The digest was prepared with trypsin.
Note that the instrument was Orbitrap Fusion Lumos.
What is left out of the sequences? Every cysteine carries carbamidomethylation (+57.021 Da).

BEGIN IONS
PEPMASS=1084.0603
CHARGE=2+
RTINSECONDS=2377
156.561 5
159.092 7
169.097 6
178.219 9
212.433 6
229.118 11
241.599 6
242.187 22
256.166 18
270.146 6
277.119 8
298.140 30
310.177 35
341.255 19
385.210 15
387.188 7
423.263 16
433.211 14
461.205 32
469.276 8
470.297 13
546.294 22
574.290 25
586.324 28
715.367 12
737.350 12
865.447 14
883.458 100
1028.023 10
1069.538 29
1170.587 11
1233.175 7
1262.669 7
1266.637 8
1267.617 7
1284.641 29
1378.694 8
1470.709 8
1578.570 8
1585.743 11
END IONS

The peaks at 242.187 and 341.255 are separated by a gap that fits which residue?
The two peaks differ by 99.068; this matches valine (V), residue mass 99.068.

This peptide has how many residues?
Peptide length = 18 residues.

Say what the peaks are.
y(2) +YK at 310.177; y(3) +L at 423.263; y(4) +Y at 586.324; y(5) +E at 715.367; y(7) +PA at 883.458; y(8) +W at 1069.538; y(9) +T at 1170.587; b(2) +LK at 242.187; b(3) +V at 341.255; b(4) +E at 470.297; y(7)-18 at 865.447; internal PA at 169.097; internal VE at 229.118; internal PAE at 298.140; internal PAEY at 461.205; internal PAEYL at 574.290; internal PAEYLY at 737.350; imm(W) at 159.092

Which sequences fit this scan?
LKVELDNANTWPAEYLYK
Posterior probability: 99%

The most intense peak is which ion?
The peak at m/z 883.458 comes from y(7), that is, the last 7 residues (PAEYLYK), charge 1+.

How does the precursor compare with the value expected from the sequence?
Compared with the calculated m/z (1084.0571), the error amounts to +2.9 ppm.